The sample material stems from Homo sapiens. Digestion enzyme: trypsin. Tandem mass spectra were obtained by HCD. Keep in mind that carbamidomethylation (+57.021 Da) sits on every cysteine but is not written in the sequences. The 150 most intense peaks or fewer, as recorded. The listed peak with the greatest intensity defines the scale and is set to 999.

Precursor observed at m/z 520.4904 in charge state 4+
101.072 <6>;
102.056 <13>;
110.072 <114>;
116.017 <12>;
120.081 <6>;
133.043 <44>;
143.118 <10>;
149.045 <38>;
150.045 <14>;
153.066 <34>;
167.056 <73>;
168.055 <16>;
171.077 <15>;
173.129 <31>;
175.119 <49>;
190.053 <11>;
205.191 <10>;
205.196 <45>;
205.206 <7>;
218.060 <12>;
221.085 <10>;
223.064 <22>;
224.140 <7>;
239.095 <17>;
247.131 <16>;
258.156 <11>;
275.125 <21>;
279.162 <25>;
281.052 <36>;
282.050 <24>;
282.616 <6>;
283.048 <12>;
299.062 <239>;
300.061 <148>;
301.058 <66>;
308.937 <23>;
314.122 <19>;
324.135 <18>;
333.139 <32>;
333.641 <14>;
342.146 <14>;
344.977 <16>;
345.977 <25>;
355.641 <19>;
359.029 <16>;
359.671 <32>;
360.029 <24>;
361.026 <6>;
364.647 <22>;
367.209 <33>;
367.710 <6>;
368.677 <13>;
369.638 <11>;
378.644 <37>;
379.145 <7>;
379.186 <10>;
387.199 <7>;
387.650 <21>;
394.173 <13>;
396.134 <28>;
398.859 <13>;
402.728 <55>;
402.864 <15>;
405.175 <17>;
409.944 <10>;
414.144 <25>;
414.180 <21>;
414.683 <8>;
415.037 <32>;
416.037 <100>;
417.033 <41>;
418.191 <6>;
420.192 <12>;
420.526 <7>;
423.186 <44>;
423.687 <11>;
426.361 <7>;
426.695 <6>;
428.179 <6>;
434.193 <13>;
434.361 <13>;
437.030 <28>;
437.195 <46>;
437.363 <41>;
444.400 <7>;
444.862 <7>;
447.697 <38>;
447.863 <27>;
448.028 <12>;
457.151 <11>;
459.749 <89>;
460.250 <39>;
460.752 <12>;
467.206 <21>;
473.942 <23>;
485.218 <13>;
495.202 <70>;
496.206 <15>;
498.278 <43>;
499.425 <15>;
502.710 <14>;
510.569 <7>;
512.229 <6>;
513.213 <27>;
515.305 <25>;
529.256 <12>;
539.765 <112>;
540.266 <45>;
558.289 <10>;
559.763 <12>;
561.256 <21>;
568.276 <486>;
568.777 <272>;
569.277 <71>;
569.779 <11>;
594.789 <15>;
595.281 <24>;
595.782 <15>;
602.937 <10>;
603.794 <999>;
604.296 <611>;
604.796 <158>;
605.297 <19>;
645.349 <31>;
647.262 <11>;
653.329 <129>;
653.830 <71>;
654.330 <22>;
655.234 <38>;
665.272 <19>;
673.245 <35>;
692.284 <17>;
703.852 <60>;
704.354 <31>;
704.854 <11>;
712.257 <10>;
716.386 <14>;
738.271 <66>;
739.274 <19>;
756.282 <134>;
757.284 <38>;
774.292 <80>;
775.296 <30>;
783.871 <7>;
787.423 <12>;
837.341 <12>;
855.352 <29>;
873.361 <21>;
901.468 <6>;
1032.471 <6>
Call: EM(+15.99)HVCTVAGCNAAFPSRR
ID confidence: near certain
Modifications: oxidation on M2; Molecular formula: C84H135N29O27S3; Monoisotopic mass: 2077.9244 Da; Precursor mass error: +3.9 ppm; Cleavages seen: 12 of 17; From protein: Zinc finger protein basonuclin-2 (BNC2, Q6ZN30); Residues: 859-876; Protein's organism: Homo sapiens; Neutral mass: 2077.932 Da
Peak annotations: 603.794 y11++, 604.296 y11++ 13C, 568.276 y10++, 568.777 y10++ 13C, 604.796 y11++ 13C2, 756.282 b6-H2O, 653.329 y12++, 110.072 Imm-H, 539.765 y9++, 459.749 y8++, 774.292 b6, 569.277 y10++ 13C2, 653.830 y12++ 13C, 495.202 b4-H2O, 703.852 y13++, 402.728 y7++, 175.119 y1, 540.266 y9++ 13C, 133.043 Imm-C(cam), 498.278 y4-NH3, 460.250 y8++ 13C, 655.234 b5-H2O, 757.284 b6-H2O 13C, 378.644 b6-H2O++, 673.245 b5, 367.209 y6++, 704.354 y13++ 13C, 645.349 y5-NH3, 775.296 b6 13C, 855.352 b7-H2O, 396.134 b3-H2O, 513.213 b4, 515.305 y4, 414.144 b3, 595.281 y11-NH3++, 654.330 y12++ 13C2, 873.361 b7, 387.650 b6++, 605.297 y11++ 13C3, 496.206 b4-H2O 13C, 594.789 y11-H2O++, 402.864 y11+++, 595.782 y11-NH3++ 13C, 716.386 y6-NH3, 102.056 a1, 485.218 a4, 559.763 y10-NH3++, 218.060 internal GC, 787.423 y7-NH3, 460.752 y8++ 13C2, 704.854 y13++ 13C2, 258.156 y4++, 569.779 y10++ 13C3, 379.186 y10+++, 783.871 y14++, 379.145 b6-H2O++ 13C, 428.179 b7-H2O++, 367.710 y6++ 13C, 901.468 y8-NH3, 120.081 Imm-F